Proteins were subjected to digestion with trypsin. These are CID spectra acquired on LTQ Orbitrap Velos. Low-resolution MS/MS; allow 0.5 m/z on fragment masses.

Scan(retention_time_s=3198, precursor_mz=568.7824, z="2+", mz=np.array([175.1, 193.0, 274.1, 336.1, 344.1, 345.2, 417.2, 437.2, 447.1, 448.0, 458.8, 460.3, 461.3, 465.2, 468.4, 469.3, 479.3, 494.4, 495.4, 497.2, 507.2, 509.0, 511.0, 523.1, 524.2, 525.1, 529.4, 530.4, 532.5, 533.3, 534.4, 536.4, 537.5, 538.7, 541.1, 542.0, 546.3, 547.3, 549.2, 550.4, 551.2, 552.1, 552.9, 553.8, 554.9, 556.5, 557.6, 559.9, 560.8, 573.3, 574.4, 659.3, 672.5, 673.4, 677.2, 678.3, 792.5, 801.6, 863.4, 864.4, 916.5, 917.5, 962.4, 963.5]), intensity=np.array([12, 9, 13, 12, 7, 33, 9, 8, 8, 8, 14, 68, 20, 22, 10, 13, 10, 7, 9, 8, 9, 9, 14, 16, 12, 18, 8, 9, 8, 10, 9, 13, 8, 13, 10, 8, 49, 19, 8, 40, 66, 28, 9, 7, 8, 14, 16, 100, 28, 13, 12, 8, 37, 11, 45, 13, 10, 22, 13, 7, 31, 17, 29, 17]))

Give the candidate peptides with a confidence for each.
GYDEVLDAVR
How sure: 0.99
Other contenders: none in contention

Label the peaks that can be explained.
175.1	y1
193.0	a2
274.1	y2
336.1	b3
345.2	y3
437.2	a4
447.1	b4-H2O
458.8	y8 2+
460.3	y4
461.3	y4 iso1
465.2	b4
546.3	b5-H2O
547.3	b5-H2O iso1
559.9	precursor-H2O 2+
573.3	y5
659.3	b6-H2O
672.5	y6
673.4	y6 iso1
677.2	b6
678.3	b6 iso1
801.6	y7
863.4	b8
864.4	b8 iso1
916.5	y8
917.5	y8 iso1
962.4	b9
963.5	b9 iso1

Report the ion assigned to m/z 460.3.
That's y4 at m/z 460.3, in other words the last 4 residues (DAVR), charge 1+.

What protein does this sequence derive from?
DJ-1/PfpI family protein (FQA18_05685, A0A6C0UY32), residues 97 to 106; it is shared, with other genes numbering 1.